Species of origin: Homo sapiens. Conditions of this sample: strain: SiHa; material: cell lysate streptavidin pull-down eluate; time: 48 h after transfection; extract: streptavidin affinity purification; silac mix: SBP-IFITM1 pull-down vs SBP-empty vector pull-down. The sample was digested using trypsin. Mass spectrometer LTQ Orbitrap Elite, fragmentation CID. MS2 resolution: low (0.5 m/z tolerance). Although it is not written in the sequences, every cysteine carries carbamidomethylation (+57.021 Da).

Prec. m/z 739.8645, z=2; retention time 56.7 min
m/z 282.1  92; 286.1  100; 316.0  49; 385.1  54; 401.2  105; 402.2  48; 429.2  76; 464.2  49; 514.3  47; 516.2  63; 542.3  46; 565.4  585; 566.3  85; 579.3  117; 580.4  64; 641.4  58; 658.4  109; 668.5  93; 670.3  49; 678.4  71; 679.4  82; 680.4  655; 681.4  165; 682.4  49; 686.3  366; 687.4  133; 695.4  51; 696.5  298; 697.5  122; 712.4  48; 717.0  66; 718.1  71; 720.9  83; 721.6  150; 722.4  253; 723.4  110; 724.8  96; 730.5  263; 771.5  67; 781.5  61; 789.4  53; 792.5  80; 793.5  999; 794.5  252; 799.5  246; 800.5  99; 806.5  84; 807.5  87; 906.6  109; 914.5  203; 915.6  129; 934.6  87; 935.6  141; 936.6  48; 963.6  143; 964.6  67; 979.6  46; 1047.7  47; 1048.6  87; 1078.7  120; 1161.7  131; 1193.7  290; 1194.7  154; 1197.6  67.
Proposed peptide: VWDDGIIDPADTR[Label:13C(6)] - very strong
PTMs: a heavy SILAC label on R13 | Precursor mass error: -0.0 ppm | Explained intensity: 60% | Cleavages seen: 8 of 12 | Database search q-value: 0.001 | Organism: Homo sapiens | Order taken from the database: V1-W2, P9-D11, T12-R13
Fragment annotation:
mz,ion
565.4,y5
680.4,y6 +D
793.5,y7 +I
906.6,y8 +I
963.6,y9 +G
1078.7,y10 +D
1193.7,y11 +D
401.2,b3 +VWD
516.2,b4 +D
686.3,b6 +GI
799.5,b7 +I
914.5,b8 +D
1197.6,b11 +PAD
668.5,b6-H2O
781.5,b7-H2O
658.4,a6
771.5,a7
566.3,y5 13C
681.4,y6 13C
687.4,b6 13C
794.5,y7 13C
800.5,b7 13C
915.6,b8 13C
964.6,y9 13C
1194.7,y11 13C